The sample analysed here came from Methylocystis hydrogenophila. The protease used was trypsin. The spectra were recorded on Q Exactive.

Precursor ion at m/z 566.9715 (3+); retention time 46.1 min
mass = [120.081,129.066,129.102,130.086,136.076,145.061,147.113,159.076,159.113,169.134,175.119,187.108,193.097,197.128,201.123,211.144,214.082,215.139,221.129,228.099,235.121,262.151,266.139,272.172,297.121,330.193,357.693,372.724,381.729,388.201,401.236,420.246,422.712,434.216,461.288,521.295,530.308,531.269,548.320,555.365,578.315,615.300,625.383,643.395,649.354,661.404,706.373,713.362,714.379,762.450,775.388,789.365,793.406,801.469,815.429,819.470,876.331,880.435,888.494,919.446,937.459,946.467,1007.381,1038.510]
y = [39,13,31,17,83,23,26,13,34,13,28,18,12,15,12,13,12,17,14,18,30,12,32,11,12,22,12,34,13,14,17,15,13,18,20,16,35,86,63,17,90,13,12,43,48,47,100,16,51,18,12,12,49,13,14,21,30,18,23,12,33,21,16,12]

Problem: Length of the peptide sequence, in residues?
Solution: The peptide is 18 residues long.

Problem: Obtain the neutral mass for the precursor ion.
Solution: Neutral mass = 3 × (m/z − 1.00728) = 1697.893 Da.

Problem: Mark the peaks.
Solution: 147.113 (y1 +K); 420.246 (y4 +SSV); 521.295 (y5 +T); 578.315 (y6 +G); 649.354 (y7 +A); 706.373 (y8 +G); 793.406 (y9 +S); 880.435 (y10 +S); 937.459 (y11 +G); 1038.510 (y12 +T); 235.121 (b2 +HP); 461.288 (b4 +II); 548.320 (b5 +S); 661.404 (b6 +I); 762.450 (b7 +T); 381.729 (b7++); 819.470 (b8 +G); 129.102 (y1-H2O); 130.086 (y1-NH3); 775.388 (y9-H2O); 388.201 (y9-H2O++); 919.446 (y11-H2O); 330.193 (b3-H2O); 530.308 (b5-H2O); 643.395 (b6-H2O); 372.724 (b7-H2O++); 801.469 (b8-H2O); 401.236 (b8-H2O++); 888.494 (b9-H2O); 129.066 (GA internal); 145.061 (GS internal); 159.076 (TG internal); 159.113 (SV-CO internal); 187.108 (SV internal); 197.128 (IT-H2O internal); 201.123 (IS internal); 211.144 (PI internal); 215.139 (IT internal)

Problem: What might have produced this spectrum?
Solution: {"HPIISITGSSGAGTSSVK": "confident"}